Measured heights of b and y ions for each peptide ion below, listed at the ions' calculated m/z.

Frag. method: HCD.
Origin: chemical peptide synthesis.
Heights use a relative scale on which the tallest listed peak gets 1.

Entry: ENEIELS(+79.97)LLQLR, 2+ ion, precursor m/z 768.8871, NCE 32
175.119 -> 1.00 [y1]
244.093 -> 0.39 [b2]
288.203 -> 0.40 [y2]
373.135 -> 0.59 [b3]
416.262 -> 0.47 [y3]
486.219 -> 0.08 [b4]
529.346 -> 0.34 [y4]
642.430 -> 0.26 [y5]
809.428 -> 0.50 [y6]
1051.555 -> 0.11 [y8]
1164.639 -> 0.09 [y9]
1293.681 -> 0.15 [y10]

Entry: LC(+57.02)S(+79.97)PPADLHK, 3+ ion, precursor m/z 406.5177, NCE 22
147.113 -> 0.34 [y1]
199.132 -> 0.24 [y3++]
256.645 -> 0.08 [y4++]
274.122 -> 0.39 [b2]
284.172 -> 0.24 [y2]
340.690 -> 0.25 [y6++]
389.216 -> 0.92 [y7++]
397.256 -> 0.34 [y3]
441.120 -> 0.40 [b3]
472.716 -> 0.15 [y8++]
512.283 -> 0.92 [y4]
538.173 -> 0.16 [b4]
552.731 -> 1.00 [y9++]
583.320 -> 0.73 [y5]
680.373 -> 0.47 [y6]
777.425 -> 0.36 [y7]
821.290 -> 0.07 [b7]

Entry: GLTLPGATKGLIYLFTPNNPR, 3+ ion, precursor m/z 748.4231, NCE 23
171.113 -> 0.03 [b2]
272.160 -> 0.30 [b3]
299.159 -> 0.07 [y5++]
349.683 -> 0.06 [y6++]
385.245 -> 0.14 [b4]
423.217 -> 0.03 [y7++]
479.759 -> 0.02 [y8++]
482.297 -> 0.02 [b5]
500.258 -> 0.01 [y4]
505.306 -> 0.02 [b11++]
561.291 -> 0.03 [y9++]
597.310 -> 0.54 [y5]
610.356 -> 0.02 [b7]
643.379 -> 0.13 [b13++]
698.358 -> 0.35 [y6]
699.921 -> 0.11 [b14++]
773.456 -> 0.04 [b15++]
817.457 -> 0.02 [y14++]
823.979 -> 0.05 [b16++]
845.426 -> 0.50 [y7]
881.486 -> 0.03 [y16++]
930.012 -> 1.00 [y17++]
958.510 -> 0.12 [y8]
986.554 -> 0.05 [y18++]
1009.604 -> 0.05 [b11]
1037.078 -> 0.04 [y19++]
1121.574 -> 0.08 [y9]
1122.688 -> 0.08 [b12]
1234.658 -> 0.02 [y10]
1285.751 -> 0.05 [b13]
1398.836 -> 0.02 [b14]
1404.763 -> 0.01 [y12]